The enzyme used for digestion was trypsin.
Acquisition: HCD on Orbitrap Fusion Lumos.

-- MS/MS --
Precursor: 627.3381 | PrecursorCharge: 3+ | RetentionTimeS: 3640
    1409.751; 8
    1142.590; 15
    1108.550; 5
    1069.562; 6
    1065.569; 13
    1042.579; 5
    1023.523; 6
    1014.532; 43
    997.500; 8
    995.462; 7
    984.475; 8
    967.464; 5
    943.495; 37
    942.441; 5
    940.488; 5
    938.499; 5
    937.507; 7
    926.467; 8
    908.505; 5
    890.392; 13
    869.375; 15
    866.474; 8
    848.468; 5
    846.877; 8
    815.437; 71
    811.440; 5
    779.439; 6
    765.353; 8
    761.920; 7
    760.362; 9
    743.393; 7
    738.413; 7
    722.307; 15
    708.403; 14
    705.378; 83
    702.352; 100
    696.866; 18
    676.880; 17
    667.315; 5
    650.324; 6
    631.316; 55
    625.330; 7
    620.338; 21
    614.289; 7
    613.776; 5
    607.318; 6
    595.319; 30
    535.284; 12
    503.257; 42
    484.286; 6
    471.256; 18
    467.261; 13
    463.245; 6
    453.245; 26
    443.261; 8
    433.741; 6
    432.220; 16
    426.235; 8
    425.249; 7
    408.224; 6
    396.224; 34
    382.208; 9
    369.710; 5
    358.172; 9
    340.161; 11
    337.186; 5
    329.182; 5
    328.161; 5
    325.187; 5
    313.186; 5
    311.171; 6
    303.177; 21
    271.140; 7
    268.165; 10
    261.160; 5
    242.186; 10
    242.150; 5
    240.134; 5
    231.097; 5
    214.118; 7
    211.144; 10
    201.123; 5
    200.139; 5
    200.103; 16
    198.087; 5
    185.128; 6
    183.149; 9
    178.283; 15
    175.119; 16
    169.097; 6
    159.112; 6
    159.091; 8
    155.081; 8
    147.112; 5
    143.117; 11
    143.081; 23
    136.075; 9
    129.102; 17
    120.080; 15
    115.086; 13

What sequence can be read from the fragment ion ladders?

Neutral precursor mass: 1878.992 Da, from m/z 627.3381 at charge 3+.

Take water plus a proton (19.018) as the start and read the y series from the C-terminus:
y1 175.119: +156.101 = R
y2 303.177: +128.058 = Q
y3 432.220: +129.043 = E
y4 503.257: +71.037 = A
y5 631.316: +128.059 = Q
y6 702.352: +71.036 = A
y7 815.437: +113.085 = L/I
y8 943.495: +128.058 = Q
y9 1014.532: +71.037 = A
y10 1142.590: +128.058 = Q
y 1409.751: +267.161 = a stretch that the mass alone does not identify
Final y -> MH+: 470.25 = a stretch that the mass alone does not identify

b ions, from the N-terminus, starting at a proton (1.007):
b2 143.081: +142.074 = a mass that would fit A + A
b3 214.118: +71.037 = A
b4 271.140: +57.022 = G
b5 358.172: +87.032 = S
b6 471.256: +113.084 = L/I
b8 625.330: +154.074 = a mass that would fit G + P
b9 738.413: +113.083 = L/I
b10 866.474: +128.061 = Q
b11 937.507: +71.033 = A
b12 1065.569: +128.062 = Q

These steps get as far as <gap 142.074>AGSL<gap 154.074>LQAQLAQAEQR, leaving the gaps open. Mass does not tell L from I, so L stands for either.

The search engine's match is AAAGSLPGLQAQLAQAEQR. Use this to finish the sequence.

142.074 Da is AA, whose residues add up to 142.074.
154.074 Da is PG, whose residues add up to 154.074.
Peptide mass: 1878.991 Da (calculated).

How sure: confident
Peak annotations: 115.09 (a2) | 143.08 (b2) | 155.08 (internal PG) | 175.12 (y1) | 183.15 (internal LP-CO) | 185.13 (internal LA) | 200.10 (internal QA) | 201.12 (internal SL) | 211.14 (internal LP) | 214.12 (b3) | 242.15 (internal LQ) | 268.17 (internal LPG) | 271.14 (b4) | 303.18 (y2) | 313.19 (internal LQA) | 328.16 (internal QAQ) | 329.18 (internal AGSL) | 340.16 (b5-H2O) | 358.17 (b5) | 396.22 (internal PGLQ) | 408.22 (y7^2) | 432.22 (y3) | 443.26 (a6) | 453.25 (b6-H2O) | 463.25 (y8-H2O^2) | 467.26 (internal PGLQA) | 471.26 (b6) | 503.26 (y4) | 595.32 (internal PGLQAQ) | 607.32 (b8-H2O) | 614.29 (y5-NH3) | 625.33 (b8) | 631.32 (y5) | 696.87 (y13-NH3^2) | 702.35 (y6) | 705.38 (y13^2) | 738.41 (b9) | 761.92 (y14^2) | 815.44 (y7) | 848.47 (b10-H2O) | 866.47 (b10) | 926.47 (y8-NH3) | 937.51 (b11) | 943.50 (y8) | 997.50 (y9-NH3) | 1014.53 (y9) | 1065.57 (b12) | 1142.59 (y10) | 1409.75 (y13)